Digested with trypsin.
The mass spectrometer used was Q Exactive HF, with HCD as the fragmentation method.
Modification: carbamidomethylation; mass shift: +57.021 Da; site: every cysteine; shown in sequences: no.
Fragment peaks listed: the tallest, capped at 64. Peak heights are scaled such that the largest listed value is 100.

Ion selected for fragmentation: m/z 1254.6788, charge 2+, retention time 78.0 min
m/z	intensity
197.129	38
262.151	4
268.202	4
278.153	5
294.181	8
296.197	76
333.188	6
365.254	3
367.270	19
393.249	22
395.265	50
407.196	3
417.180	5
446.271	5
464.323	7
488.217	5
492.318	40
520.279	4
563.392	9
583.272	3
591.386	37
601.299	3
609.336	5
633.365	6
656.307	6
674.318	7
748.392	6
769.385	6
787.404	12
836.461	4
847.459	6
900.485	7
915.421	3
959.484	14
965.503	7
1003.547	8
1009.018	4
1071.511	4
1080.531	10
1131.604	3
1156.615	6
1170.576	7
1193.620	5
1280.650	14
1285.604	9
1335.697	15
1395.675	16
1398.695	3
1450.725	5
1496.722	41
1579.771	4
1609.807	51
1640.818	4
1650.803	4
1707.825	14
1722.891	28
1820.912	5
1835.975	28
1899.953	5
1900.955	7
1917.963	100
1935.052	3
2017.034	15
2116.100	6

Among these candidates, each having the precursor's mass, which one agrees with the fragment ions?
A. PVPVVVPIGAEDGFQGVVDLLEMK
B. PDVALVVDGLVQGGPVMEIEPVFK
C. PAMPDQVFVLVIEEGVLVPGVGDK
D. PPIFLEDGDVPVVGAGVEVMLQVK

A, that is, PVPVVVPIGAEDGFQGVVDLLEMK. Ion types: b and y; matched: 25 for A, 3 for B, 0 for C and 0 for D.

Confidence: secure
What each peak is:
b2	197.13
y2	278.15
b3	294.18
int VPV	296.20
a4	365.25
b4	393.25
int VPVV	395.27
y3	407.20
a5	464.32
b5	492.32
y4	520.28
a6	563.39
int PIGAED	583.27
b6	591.39
y5	633.37
y6	748.39
y7	847.46
y18^2+	959.48
y9	1003.55
y19^2+	1009.02
y10	1131.60
y22^2+	1156.62
y12	1335.70
y13	1450.73
y14	1579.77
y15	1650.80
y16	1707.83
y17	1820.91
y18-H2O	1899.95
y18-H2O 13C	1900.96
y18	1917.96
y19	2017.03
y20	2116.10